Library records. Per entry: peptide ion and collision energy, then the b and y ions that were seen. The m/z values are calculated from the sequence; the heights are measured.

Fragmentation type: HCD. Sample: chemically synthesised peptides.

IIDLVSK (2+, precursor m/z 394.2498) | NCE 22
[147.113, 1%] "y1"
[227.175, 20%] "b2"
[234.145, 10%] "y2"
[333.213, 4%] "y3"
[337.708, 1%] "y6(2+)"
[342.202, 4%] "b3"
[446.297, 6%] "y4"
[561.324, 100%] "y5"
[674.408, 40%] "y6"

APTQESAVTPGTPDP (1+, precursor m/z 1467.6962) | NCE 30
[398.203, 4%] "b4"
[429.198, 25%] "y4"
[527.246, 13%] "b5"
[614.278, 14%] "b6"
[684.320, 100%] "y7"
[685.315, 27%] "b7"
[783.388, 10%] "y8"
[784.384, 38%] "b8"
[1039.505, 10%] "b11"

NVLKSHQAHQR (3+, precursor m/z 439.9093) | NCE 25
[175.119, 1%] "y1"
[214.119, 11%] "b2"
[303.178, 2%] "y2"
[320.170, 2%] "y5(2+)"
[327.203, 3%] "b3"
[388.699, 2%] "y6(2+)"
[404.227, 3%] "b7(2+)"
[432.215, 11%] "y7(2+)"
[440.236, 100%] "y3"
[496.263, 14%] "y8(2+)"
[511.274, 7%] "y4"
[552.805, 84%] "y9(2+)"
[602.339, 5%] "y10(2+)"
[639.332, 4%] "y5"
[679.389, 2%] "b6"
[776.391, 3%] "y6"
[863.423, 3%] "y7"

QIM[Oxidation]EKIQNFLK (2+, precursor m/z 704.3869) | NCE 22
[147.113, 57%] "y1"
[242.150, 29%] "b2"
[260.197, 29%] "y2"
[518.228, 14%] "b4"
[521.308, 29%] "y4"
[583.816, 100%] "y9(2+)"
[631.334, 29%] "b10(2+)"
[640.358, 29%] "y10(2+)"
[649.367, 29%] "y5"
[762.451, 29%] "y6"
[890.546, 43%] "y7"
[1019.588, 29%] "y8"
[1166.624, 57%] "y9"
[1261.661, 14%] "b10"

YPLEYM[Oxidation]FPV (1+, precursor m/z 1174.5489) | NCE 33
[215.139, 67%] "y2"
[261.123, 34%] "b2"
[362.207, 24%] "y3"
[374.207, 26%] "b3"
[503.250, 100%] "b4"
[666.313, 22%] "b5"
[813.349, 32%] "b6"
[960.417, 11%] "b7"

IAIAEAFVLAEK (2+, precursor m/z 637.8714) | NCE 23
[147.113, 15%] "y1"
[185.128, 100%] "b2"
[276.155, 7%] "y2"
[298.213, 42%] "b3"
[347.193, 20%] "y3"
[369.250, 24%] "b4"
[460.277, 15%] "y4"
[498.292, 12%] "b5"
[545.811, 16%] "y10(2+)"
[559.345, 10%] "y5"
[569.329, 6%] "b6"
[706.413, 22%] "y6"
[716.398, 6%] "b7"
[777.451, 22%] "y7"
[815.466, 8%] "b8"
[906.493, 30%] "y8"
[928.550, 5%] "b9"
[977.530, 37%] "y9"
[1090.614, 12%] "y10"

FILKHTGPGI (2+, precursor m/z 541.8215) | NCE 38
[132.102, 9%] "y1"
[189.123, 6%] "y2"
[261.160, 59%] "b2"
[286.176, 78%] "y3"
[343.198, 25%] "y4"
[355.203, 6%] "y7(2+)"
[374.244, 6%] "b3"
[399.237, 3%] "b7(2+)"
[411.745, 23%] "y8(2+)"
[444.245, 24%] "y5"
[468.287, 12%] "y9(2+)"
[476.274, 4%] "b9(2+)"
[502.339, 1%] "b4"
[581.304, 80%] "y6"
[709.399, 70%] "y7"
[740.445, 6%] "b6"
[797.467, 16%] "b7"
[822.483, 100%] "y8"
[935.567, 11%] "y9"
[951.541, 3%] "b9"

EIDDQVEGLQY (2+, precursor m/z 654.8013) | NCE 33
[182.081, 100%] "y1"
[243.134, 11%] "b2"
[310.140, 35%] "y2"
[358.161, 6%] "b3"
[473.188, 4%] "b4"
[601.246, 29%] "b5"
[700.315, 23%] "b6"
[886.379, 32%] "b8"
[999.463, 6%] "b9"